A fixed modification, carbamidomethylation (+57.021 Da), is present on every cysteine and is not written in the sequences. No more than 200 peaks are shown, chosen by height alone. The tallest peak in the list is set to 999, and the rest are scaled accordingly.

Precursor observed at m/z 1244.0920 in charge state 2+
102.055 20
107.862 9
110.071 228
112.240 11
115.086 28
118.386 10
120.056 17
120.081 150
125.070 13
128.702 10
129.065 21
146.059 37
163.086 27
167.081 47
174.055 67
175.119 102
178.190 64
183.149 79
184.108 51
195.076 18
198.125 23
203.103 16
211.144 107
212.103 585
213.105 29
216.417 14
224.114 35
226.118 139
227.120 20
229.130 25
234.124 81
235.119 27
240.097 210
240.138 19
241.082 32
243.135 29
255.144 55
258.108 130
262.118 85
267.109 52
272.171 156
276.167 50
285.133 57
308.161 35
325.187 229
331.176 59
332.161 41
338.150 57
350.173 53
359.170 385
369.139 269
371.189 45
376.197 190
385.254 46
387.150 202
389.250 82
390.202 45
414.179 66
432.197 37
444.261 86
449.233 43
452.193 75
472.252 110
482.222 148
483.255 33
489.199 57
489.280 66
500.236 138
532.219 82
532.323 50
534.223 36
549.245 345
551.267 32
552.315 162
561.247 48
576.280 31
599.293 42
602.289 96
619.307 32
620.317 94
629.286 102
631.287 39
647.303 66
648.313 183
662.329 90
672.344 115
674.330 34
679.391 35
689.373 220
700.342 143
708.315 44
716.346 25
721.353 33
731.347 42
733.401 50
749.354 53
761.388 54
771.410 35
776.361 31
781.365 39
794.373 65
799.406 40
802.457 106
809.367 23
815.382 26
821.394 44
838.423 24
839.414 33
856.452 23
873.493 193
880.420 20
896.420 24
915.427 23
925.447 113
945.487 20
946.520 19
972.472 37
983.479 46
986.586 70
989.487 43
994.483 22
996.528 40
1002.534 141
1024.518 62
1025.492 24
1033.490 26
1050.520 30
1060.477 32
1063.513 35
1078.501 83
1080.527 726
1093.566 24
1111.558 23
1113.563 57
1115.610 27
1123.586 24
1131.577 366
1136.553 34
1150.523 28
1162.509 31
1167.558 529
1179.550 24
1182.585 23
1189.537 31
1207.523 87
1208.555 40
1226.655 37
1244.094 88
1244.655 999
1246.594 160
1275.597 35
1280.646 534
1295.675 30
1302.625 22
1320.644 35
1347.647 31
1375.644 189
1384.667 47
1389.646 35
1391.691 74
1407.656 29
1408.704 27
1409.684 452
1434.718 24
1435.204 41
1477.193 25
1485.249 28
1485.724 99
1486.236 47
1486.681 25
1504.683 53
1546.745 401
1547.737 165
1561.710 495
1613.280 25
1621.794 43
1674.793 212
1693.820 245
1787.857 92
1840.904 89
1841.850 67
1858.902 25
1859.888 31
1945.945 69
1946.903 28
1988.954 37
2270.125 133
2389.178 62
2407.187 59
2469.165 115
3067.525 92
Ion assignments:
175.119  y1
272.171  y2
385.254  y3
532.323  y4
679.391  y5
839.414  y6
983.479  y8
1080.527  y9
1167.558  y10
1280.646  y11
1409.684  y12
1546.745  y13
1693.820  y14
1840.904  y15
994.483  y16^2
258.108  b2
387.150  b3
500.236  b4
647.303  b5
794.373  b6
1078.501  b8
1207.523  b9
1320.644  b10
1407.656  b11
1561.710  b13
781.365  b13^2
255.144  y2-17
1063.513  y9-17
1150.523  y10-17
1391.691  y12-18
240.097  b2-18
241.082  b2-17
369.139  b3-18
482.222  b4-18
629.286  b5-18
776.361  b6-18
1060.477  b8-18
1189.537  b9-18
1302.625  b10-18
1389.646  b11-18
1486.681  b12-18
102.055  a1
619.307  a5
1179.550  a9
1244.094  p^2
183.149  internal LP-28
211.144  internal LP
243.135  internal EL
267.109  internal HE
285.133  internal FH
371.189  internal QEL
390.202  internal ELF
414.179  internal FHE
561.247  internal FFHE
110.071  H immonium
120.081  F immonium
1547.737  y13 M+1
Top hit: EQELFFFHELSPGSCFFLPR
Match confidence: firm
Formula: C118H163N27O31S
Calculated mass: 2486.1729 Da
Error: -1.4 ppm
Backbone bonds with an ion: 18 of 19
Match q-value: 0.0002
Precursor neutral mass: 2486.169 Da

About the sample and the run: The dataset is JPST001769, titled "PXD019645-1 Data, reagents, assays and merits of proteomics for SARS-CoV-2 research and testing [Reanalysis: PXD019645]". Digest: trypsin. Spectrometer: Orbitrap Fusion Lumos.